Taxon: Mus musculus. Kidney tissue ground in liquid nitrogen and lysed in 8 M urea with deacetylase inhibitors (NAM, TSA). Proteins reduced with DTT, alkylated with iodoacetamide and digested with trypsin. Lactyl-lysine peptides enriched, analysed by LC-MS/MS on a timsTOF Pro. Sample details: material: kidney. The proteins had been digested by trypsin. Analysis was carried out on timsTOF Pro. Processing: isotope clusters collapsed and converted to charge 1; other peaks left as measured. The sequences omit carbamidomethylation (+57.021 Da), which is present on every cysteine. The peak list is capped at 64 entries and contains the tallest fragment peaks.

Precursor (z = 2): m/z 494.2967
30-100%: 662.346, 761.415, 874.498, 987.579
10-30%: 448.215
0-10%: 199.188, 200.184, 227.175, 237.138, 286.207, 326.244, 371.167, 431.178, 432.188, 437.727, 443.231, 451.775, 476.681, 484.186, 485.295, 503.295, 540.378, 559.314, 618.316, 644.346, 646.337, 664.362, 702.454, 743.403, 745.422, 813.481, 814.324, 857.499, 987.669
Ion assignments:
227.175  b2
326.244  b3
448.215  y4
485.295  precursor-18(2+)
540.378  b4
662.346  y5
743.403  y6-18
761.415  y6
874.498  y7
987.579  precursor
Best hit: LLVK(hib)DGTR (very likely)
Modifications: hydroxyisobutyrylation on K4; Theoretical neutral mass: 986.5760 Da; Error: +2.8 ppm; From protein: Heat shock 70 kDa protein 12A (Hspa12a, Q8K0U4); Location: 555-562; Observed mass: 986.579 Da